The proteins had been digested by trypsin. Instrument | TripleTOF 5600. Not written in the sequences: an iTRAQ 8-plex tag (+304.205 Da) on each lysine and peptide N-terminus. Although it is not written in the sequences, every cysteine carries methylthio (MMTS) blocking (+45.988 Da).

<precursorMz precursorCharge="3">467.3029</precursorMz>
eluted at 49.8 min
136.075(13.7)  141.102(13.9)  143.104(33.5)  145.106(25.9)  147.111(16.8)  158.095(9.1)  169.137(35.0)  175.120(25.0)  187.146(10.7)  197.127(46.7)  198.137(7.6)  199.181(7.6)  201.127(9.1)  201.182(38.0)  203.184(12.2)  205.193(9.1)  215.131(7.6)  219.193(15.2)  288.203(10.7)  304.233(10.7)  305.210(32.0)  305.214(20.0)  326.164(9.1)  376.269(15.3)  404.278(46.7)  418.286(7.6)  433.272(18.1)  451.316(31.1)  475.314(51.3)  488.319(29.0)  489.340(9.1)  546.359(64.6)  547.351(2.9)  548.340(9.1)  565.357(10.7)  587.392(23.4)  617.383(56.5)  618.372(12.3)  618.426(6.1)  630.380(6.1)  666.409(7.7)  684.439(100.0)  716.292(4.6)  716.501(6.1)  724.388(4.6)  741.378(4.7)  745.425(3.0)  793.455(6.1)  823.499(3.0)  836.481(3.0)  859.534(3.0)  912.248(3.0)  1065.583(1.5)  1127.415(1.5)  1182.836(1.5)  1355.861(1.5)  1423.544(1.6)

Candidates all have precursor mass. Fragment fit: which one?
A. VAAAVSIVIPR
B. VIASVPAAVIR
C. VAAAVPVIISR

The answer is C, VAAAVPVIISR. Ion matches (b and y): 6 for A, 3 for B and 8 for C.

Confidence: 0.99
Peak annotations: 158.095 [y1-NH3] | 175.120 [y1] | 197.127 [VP internal] | 305.210 [whole tag] | 404.278 [b1] | 475.314 [b2] | 488.319 [y4] | 546.359 [b3] | 587.392 [y5] | 617.383 [b4] | 684.439 [y6]